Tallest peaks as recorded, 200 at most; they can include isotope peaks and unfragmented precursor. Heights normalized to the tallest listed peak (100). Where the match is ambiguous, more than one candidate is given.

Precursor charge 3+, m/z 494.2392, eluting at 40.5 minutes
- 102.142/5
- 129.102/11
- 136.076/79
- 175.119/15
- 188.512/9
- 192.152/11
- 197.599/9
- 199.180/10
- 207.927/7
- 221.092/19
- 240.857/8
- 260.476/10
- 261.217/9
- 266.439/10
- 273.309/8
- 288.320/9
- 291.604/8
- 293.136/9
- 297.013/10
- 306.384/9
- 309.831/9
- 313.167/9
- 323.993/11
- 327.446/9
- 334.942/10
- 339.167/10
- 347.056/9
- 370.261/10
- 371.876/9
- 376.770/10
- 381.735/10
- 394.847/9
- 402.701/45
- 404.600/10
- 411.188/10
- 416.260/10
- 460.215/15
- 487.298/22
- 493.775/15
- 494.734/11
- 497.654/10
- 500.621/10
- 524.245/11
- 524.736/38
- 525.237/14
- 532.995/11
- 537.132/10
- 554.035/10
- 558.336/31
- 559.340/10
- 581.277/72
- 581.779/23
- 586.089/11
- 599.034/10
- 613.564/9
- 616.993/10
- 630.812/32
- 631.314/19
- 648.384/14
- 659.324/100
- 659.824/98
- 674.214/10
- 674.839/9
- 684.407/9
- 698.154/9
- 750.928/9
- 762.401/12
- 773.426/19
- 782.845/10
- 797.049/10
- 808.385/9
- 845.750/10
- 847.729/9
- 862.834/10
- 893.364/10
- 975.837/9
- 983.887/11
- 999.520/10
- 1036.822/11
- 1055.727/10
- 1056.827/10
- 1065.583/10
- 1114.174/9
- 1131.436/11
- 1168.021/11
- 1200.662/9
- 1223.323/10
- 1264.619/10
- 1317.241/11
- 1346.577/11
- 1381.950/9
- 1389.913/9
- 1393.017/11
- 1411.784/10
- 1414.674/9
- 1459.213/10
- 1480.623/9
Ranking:
1. YGVIEDTENRER 99%
Theoretical neutral mass: 1479.6954 Da | Explained intensity: 40% | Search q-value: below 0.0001 | Protein: Heat shock protein 90C (HSP90C, Q66T67) | Location: 500-511 | Organism: Chlamydomonas reinhardtii | Order taken from the database: T7-E11
Ions assigned: imm. Y 136.076, y1+ 175.119, b2+ 221.092, y6++ 402.701, y7++ 460.215, y8++ 524.736, y8++ 13C 525.237, y9++ 581.277, y9++ 13C 581.779, y10++ 630.812, y10++ 13C 631.314, y11++ 659.324, y11++ 13C 659.824

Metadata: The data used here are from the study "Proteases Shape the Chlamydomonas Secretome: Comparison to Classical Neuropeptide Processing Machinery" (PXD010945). Species of origin: Chlamydomonas reinhardtii. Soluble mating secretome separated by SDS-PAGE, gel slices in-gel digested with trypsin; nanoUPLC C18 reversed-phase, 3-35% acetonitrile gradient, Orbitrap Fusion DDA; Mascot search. The sample: material: soluble secretome of mating gametes; extract: SDS-PAGE gel slice, tryptic digest. Peptides were produced with trypsin as the protease. Mass spectrometer used: Orbitrap Fusion.